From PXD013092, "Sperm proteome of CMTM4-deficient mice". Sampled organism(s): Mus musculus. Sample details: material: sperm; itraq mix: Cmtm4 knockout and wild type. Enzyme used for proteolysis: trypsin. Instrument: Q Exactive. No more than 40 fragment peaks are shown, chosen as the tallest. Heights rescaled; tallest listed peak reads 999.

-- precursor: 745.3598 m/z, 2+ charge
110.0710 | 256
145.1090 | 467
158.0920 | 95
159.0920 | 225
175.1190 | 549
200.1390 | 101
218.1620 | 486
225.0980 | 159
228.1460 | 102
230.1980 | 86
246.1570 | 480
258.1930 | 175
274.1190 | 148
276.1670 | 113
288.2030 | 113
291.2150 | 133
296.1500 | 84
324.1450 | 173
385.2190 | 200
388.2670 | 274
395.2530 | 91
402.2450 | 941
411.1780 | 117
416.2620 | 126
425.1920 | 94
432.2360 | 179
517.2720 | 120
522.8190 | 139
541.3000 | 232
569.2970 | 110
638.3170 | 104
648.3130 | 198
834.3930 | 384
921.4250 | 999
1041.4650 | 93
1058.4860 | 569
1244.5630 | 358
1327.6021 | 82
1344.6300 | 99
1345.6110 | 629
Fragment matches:
  110.0710 immonium H
  145.1090 tag ion
  158.0920 y1-NH3
  159.0920 immonium W
  175.1190 y1
  218.1620 a1
  225.0980 internal HS
  246.1570 b1
  274.1190 internal SW
  288.2030 y2
  296.1500 internal WH-CO
  324.1450 internal WH
  385.2190 y3-NH3
  402.2450 y3
  411.1780 internal WHS
  432.2360 b2
  517.2720 y4
  541.3000 a3
  569.2970 b3
  638.3170 b4-H2O
  648.3130 y5
  834.3930 y6
  921.4250 y7
  1041.4650 y8-NH3
  1058.4860 y8
  1244.5630 y9
Top hit: [+144.1021]-TWHSWMDNIR 0.99
Modified residues: an iTRAQ 4-plex tag on the N-terminus
Molecular formula: C64[13C]3H96N19[15N]O17S
Calculated mass: 1488.7054 Da
Precursor mass error: -0.2 ppm
Explained intensity: 78%
Bond coverage: 9 of 9
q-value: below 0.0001
Taxon: Mus musculus
Residues whose order the peaks leave open: none